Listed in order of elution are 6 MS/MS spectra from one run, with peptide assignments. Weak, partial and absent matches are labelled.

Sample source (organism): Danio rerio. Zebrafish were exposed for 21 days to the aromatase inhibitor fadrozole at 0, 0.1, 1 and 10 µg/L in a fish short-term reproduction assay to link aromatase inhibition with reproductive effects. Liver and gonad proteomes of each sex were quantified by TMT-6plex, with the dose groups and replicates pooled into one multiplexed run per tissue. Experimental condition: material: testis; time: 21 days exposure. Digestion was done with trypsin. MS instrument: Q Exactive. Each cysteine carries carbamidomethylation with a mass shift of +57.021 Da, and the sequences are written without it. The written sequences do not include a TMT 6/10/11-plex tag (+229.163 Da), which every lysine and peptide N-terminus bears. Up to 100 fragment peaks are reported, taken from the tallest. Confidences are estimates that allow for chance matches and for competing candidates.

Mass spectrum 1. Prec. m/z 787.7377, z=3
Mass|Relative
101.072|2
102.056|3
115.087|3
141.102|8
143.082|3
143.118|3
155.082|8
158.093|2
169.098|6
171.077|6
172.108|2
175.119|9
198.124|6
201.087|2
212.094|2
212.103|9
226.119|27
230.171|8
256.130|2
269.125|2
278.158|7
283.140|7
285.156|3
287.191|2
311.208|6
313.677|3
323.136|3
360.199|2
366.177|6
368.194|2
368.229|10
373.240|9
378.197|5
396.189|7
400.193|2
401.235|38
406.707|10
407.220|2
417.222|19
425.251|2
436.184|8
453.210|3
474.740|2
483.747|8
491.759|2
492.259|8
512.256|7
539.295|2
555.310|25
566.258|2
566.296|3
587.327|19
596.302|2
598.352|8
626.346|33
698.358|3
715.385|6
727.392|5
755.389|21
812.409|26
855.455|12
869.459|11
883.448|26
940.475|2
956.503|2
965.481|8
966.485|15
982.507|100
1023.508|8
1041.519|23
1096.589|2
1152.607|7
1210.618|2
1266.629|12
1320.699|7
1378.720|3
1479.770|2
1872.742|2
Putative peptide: GNPGAEGATGPAGIP[+15.9949]GPQGIGGQR, 75%
Matched peaks: y10 (982.507) | b2 (401.235) | b5 (626.346) | int. PQ (226.119) | b7 (812.409) | b8 (883.448) | b4 (555.310) | b10 (1041.519) | b6 (755.389) | y4 (417.222) | y6 (587.327) | b9-18 (966.485) | b13 (1266.629) | a8 (855.455) | y9 (869.459) | y1 (175.119) | a2 (373.240) | int. NP (212.103) | int. PA-28 (141.102) | intact tag (230.171) | y10-17 (965.481) | int. PG (155.082) | b10-18 (1023.508) | a5 (598.352) | y14 (1320.699) | int. P[+15.9949]GPQ (396.189) | int. GPQ (283.140) | y12 (1152.607) | int. PA (169.098) | int. P[+15.9949]G (171.077) | int. PQ-28 (198.124) | y7 (715.385) | a6 (727.392) | int. P[+15.9949]G-28 (143.082) | imm. E (102.056) | int. P[+15.9949]GPQGI (566.296) | int. GIGG (285.156) | y7-17 (698.358) | int. P[+15.9949]GPQG (453.210) | b1 (287.191) | y10^2 (491.759) | int. AE (201.087) | y4-17 (400.193) | y3 (360.199) | int. NPG (269.125) | y1-17 (158.093) | int. TGP (256.130) | imm. Q (101.072)

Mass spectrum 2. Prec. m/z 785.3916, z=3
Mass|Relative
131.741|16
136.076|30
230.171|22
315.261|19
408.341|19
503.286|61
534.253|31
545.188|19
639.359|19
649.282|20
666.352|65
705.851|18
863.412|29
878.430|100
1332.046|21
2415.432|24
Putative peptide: ICYPDLQELQTLDETER as its M+2 isotope, 90%
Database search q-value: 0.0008; Source protein: Deoxyuridine 5'-triphosphate nucleotidohydrolase (dut, Q5XJ23); Position in protein: 160-176; Protein's organism: Danio rerio
Matched peaks: b5 (878.430) | b3 (666.352) | b2 (503.286) | y4 (534.253) | imm. Y (136.076) | y7 (863.412) | intact tag (230.171) | y5 (649.282) | a1 (315.261)

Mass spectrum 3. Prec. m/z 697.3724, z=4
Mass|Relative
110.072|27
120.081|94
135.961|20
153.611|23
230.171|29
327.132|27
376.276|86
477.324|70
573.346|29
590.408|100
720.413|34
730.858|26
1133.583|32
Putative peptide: TLEFHFEPNDFFTQTILTK, 90%
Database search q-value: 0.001; Source protein: Nucleosome assembly protein 1-like 1 isoform X1 (nap1l1, A0A8M2BJ06); Position in protein: 212-230; Protein's organism: Danio rerio
Matched peaks: y3 (590.408) | imm. F (120.081) | y1 (376.276) | y2 (477.324) | b4 (720.413) | b7 (1133.583) | intact tag (230.171) | b3 (573.346) | int. PND (327.132) | imm. H (110.072)

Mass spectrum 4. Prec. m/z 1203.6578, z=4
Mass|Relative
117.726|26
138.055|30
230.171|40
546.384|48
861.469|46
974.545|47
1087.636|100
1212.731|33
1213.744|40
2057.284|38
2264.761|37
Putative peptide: SYQGPVLIGSSQGGVNIEDVAAENPDAIVKEPIDIVEGIK as its M+3 isotope, 55%
Matched peaks: b8 (1087.636) | y3 (546.384) | b7 (974.545) | b6 (861.469) | y9 M+1 (1213.744) | intact tag (230.171) | y9 (1212.731)

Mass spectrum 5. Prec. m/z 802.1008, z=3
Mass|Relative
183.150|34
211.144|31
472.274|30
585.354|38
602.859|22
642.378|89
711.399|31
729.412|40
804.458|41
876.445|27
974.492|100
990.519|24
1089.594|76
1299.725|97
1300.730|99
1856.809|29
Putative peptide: QGGLGSM[+15.9949]NIPLVADLTQSISR as its M+2 isotope, 80%; QGGLGSMNIP[+15.9949]LVADLTQSISR as its M+2 isotope, 5%
Source protein: Peroxiredoxin-1 (prdx2, Q6DGJ6); Position in protein: 93-113; Protein's organism: Danio rerio
Matched peaks (best match): y12 M+1 (1300.730) | y12 (1299.725) | b5 (642.378) | y10 (1089.594) | y7 (804.458) | b6 (729.412) | b4 (585.354) | int. IP-28 (183.150) | b6-18 (711.399) | int. IP (211.144) | b3 (472.274) | b7 (876.445) | y9 (990.519)

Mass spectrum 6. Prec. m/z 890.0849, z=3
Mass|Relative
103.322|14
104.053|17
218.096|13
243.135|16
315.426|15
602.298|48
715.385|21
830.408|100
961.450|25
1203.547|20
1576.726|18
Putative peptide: EENLDMNQMLEQTLLELNNM[+15.9949] as its M+1 isotope, 45%; EENLDMNQM[+15.9949]LEQTLLELNNM as its M+1 isotope, 40%
Source protein: Tropomyosin alpha-1 chain isoform X18 (tpm1, A0AB32TJD6); Position in protein: 307-326; Protein's organism: Danio rerio
Matched peaks (best match): b5 (830.408) | b3 (602.298) | b6 (961.450) | b4 (715.385) | b8 (1203.547) | b11 (1576.726) | imm. M (104.053) | int. LE (243.135)